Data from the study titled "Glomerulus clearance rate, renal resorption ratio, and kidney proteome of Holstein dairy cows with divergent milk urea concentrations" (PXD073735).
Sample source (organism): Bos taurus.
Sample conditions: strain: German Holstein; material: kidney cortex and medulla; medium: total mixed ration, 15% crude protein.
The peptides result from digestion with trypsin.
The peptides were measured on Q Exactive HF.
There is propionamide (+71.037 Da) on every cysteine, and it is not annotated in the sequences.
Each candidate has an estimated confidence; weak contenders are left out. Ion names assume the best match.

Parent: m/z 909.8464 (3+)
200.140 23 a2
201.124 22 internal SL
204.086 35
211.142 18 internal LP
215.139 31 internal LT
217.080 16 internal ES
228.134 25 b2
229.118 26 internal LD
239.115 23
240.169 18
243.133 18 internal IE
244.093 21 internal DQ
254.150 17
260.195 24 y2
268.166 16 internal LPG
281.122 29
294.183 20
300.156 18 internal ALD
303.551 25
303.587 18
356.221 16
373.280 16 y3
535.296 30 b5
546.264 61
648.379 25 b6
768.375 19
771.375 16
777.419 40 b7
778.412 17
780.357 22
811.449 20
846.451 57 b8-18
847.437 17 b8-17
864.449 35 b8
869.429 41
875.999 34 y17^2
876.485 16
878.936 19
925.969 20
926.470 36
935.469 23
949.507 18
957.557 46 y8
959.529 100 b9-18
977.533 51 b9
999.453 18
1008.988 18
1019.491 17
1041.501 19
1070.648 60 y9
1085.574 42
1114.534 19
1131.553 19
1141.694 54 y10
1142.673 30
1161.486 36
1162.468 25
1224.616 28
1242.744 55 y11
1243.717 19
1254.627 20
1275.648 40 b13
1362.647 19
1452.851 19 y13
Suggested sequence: NLVHAIESLPGSGPLTALDQDLLLLK - 99%
Modified residues: none | Molecular formula: C123H207N31O38 | Theoretical neutral mass: 2726.5218 Da | Precursor mass error: -1.6 ppm | Share of listed intensity explained: 52% | Source protein: Oxysterol-binding protein (OSBPL10, F1MFD9) | Protein's organism: Bos taurus | Stretches of unproven order: N1-L2, V3-A5, P10-G13, P14-L15, D19-L23, L25-K26